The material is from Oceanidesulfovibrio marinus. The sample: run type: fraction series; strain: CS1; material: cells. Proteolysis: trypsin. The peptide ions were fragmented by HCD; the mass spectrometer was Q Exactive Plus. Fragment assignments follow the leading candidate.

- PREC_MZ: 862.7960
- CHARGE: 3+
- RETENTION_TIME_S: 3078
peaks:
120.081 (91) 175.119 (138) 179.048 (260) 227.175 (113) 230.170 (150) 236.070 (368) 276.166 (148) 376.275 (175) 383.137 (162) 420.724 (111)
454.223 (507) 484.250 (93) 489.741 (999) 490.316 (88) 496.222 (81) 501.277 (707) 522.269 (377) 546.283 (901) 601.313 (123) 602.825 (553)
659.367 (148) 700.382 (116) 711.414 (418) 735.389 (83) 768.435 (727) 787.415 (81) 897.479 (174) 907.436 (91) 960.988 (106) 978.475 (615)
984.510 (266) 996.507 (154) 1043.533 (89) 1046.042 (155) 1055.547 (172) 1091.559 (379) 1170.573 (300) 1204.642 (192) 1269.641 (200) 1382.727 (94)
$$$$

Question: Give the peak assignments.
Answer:
175.119	y1
227.175	internal LL
230.170	tag ion
276.166	y2
484.250	y4-NH3
501.277	y4
711.414	y6
735.389	b5
768.435	y7
897.479	y8
907.436	b7
978.475	b8
984.510	y9
1055.547	y10
1091.559	b9
1170.573	y11
1204.642	b10
1269.641	y12
1382.727	y13

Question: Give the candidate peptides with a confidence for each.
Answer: [TMT6plex]-SLSM[Oxidation]ADGALLLVDASEGPLPQTR
Reliability: 0.99

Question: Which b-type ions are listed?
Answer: b5, b7, b8, b9 and b10.

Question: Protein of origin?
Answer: Large ribosomal subunit assembly factor BipA (typA, A0A6P1ZH34), residues 89 to 111.